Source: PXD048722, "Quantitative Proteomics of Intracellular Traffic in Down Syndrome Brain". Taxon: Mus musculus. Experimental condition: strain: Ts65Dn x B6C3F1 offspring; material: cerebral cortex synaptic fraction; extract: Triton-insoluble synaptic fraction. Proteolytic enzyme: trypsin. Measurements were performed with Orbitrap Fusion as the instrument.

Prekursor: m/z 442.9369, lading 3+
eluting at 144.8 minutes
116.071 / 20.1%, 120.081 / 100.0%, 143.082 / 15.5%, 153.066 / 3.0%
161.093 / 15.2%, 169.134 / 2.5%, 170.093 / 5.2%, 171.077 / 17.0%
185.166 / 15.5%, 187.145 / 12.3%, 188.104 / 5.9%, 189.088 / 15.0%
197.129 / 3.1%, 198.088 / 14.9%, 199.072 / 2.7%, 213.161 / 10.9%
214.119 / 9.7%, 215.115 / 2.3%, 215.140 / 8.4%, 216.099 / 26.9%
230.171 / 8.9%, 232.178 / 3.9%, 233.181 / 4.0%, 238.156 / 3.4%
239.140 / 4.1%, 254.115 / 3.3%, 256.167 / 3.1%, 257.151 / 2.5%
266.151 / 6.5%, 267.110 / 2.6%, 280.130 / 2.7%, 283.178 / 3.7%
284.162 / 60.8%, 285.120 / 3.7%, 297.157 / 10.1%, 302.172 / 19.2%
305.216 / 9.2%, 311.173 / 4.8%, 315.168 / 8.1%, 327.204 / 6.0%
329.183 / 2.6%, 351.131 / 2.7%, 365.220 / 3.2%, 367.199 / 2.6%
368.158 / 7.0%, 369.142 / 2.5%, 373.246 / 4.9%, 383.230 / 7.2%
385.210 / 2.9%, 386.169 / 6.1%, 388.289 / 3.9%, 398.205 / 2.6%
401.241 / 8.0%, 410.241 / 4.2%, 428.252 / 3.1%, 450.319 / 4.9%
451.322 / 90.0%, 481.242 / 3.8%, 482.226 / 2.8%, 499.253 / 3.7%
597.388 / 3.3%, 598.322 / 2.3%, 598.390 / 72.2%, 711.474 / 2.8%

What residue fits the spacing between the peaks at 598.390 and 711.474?
Observed 113.084, residue mass 113.084, matched to leucine or isoleucine (L/I).

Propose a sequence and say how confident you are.
STLVNTLFK[TMTpro]
Chance of being right: 99%

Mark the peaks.
120.081 immonium F
161.093 a2
171.077 b2-18
185.166 int(LV-28)
187.145 int(TL-28)
188.104 int(NT-28)
189.088 b2
197.129 int(TL-18)
198.088 int(NT-18)
213.161 int(LV)
214.119 int(VN)
215.140 int(TL)
216.099 int(NT)
284.162 b3-18
297.157 int(VNT-18)
302.172 b3
305.216 intact tag
311.173 int(NTL-18)
315.168 int(VNT)
327.204 int(LVN)
329.183 int(NTL)
373.246 a4
383.230 b4-18
401.241 b4
428.252 int(TLVN)
451.322 y1
598.322 b6-18
598.390 y2
711.474 y3

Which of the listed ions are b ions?
b2, b3 and b4.